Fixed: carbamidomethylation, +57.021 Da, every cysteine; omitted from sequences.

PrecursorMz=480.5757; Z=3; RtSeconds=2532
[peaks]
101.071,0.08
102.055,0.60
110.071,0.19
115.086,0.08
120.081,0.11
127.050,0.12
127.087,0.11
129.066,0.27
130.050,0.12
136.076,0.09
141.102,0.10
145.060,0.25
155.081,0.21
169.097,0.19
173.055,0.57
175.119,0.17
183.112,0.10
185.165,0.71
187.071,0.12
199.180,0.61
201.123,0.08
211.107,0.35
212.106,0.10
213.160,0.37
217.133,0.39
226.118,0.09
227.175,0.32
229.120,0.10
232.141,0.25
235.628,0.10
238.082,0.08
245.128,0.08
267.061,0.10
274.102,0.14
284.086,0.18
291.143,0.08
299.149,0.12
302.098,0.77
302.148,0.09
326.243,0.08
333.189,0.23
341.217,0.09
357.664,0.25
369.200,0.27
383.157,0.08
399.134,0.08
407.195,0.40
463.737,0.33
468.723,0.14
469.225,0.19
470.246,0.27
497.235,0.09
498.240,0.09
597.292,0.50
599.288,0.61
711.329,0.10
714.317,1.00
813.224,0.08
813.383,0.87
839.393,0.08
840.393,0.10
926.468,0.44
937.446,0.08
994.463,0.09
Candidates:
  DGEVIIVDEHTGR (99%)
Molecular formula: C60H98N18O23
Bond coverage: 10 of 12
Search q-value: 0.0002
Measured neutral mass: 1438.705 Da
Peak assignments: immonium E (102.06); immonium H (110.07); a2 (145.06); b2 (173.06); y1 (175.12); internal-VI-CO (185.17); internal-GE (187.07); internal-II-CO (199.18); internal-EV-CO (201.12); internal-EV-H2O (211.11); internal-VI (213.16); internal-II (227.18); internal-EV (229.12); y2 (232.14); y4^2+ (235.63); a3 (274.10); b3-H2O (284.09); y5-H2O^2+ (291.14); b3 (302.10); internal-VII (326.24); y3 (333.19); y6^2+ (357.66); b4-H2O (383.16); y7^2+ (407.20); y8^2+ (463.74); y4 (470.25); y5 (599.29); y6 (714.32); y7 (813.38); y8 (926.47)

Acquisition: Digestion of the proteins employed trypsin. The measurements used Q Exactive HF as the mass spectrometer and HCD for fragmentation.